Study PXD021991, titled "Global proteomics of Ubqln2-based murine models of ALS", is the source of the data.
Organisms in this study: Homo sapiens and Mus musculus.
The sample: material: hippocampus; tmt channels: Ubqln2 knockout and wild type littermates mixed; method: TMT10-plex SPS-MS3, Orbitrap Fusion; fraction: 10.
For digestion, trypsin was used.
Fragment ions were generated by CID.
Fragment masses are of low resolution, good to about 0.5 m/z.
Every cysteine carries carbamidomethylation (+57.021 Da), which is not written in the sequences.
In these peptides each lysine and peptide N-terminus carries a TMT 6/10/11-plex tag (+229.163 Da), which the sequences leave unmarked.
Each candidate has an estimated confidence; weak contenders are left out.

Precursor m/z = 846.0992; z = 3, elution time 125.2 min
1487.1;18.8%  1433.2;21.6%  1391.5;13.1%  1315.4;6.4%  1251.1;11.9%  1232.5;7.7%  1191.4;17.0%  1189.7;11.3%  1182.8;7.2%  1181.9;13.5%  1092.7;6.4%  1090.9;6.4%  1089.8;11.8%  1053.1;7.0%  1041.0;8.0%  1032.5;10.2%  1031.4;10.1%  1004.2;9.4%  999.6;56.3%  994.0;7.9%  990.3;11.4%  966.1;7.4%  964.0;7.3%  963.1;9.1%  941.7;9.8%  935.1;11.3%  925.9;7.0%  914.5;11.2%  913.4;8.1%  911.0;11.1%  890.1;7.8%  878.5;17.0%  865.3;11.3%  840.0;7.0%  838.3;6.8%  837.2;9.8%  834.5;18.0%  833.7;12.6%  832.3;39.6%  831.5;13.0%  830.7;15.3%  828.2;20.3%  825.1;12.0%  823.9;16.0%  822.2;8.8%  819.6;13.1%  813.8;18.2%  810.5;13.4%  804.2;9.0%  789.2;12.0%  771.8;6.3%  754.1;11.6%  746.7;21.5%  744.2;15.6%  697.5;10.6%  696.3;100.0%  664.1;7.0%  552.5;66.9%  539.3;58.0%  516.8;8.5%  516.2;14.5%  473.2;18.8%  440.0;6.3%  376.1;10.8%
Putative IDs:
1. SPLHSGPGSPASGSFCLEPPGLR, firm
PTMs: only the fixed ones | Formula: C108[13C]4H175N30[15N]O34S | Calculated mass: 2535.2743 Da | Precursor mass error: +0.6 ppm | Bond coverage: 9 of 22 | Measured neutral mass: 2535.276 Da
Peaks accounted for:
y5: 539.3
y13(2+): 696.3
y14(2+): 744.2
y17(2+): 865.3
b16(2+): 878.5
b17-18(2+): 925.9
b17(2+): 935.1
y8: 941.7
b18(2+): 999.6
y21-18(2+): 1053.1
b22(2+): 1181.9
y11: 1232.5